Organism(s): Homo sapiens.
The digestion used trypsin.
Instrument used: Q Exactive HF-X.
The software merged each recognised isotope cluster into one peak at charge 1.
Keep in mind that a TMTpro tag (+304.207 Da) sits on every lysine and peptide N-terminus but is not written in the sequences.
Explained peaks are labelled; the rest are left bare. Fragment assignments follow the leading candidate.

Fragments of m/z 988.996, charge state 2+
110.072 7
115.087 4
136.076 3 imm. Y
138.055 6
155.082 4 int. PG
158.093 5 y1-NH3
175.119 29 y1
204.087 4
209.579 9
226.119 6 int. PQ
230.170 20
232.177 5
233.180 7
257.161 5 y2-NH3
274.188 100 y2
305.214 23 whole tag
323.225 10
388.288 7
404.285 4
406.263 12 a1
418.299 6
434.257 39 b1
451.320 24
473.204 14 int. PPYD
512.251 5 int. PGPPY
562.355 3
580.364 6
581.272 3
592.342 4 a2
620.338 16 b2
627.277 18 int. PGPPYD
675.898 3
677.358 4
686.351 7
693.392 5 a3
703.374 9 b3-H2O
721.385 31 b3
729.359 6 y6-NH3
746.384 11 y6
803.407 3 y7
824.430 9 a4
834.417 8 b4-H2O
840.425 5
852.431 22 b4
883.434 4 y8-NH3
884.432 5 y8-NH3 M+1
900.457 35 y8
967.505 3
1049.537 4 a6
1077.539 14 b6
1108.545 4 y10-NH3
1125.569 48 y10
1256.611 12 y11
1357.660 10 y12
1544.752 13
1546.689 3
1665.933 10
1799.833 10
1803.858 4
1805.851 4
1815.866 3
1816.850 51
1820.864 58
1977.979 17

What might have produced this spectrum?
EWTMPQPGPPYDVR
Match probability: 99%

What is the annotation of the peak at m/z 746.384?
What appears at m/z 746.384 is y6, namely the last 6 residues (PPYDVR), charge 1+.

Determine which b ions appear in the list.
b1, b2, b3, b4 and b6.

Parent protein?
Myomesin-3 (MYOM3, Q5VTT5), residues 796 to 809.

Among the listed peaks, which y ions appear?
y1, y2, y6, y7, y8, y10, y11 and y12.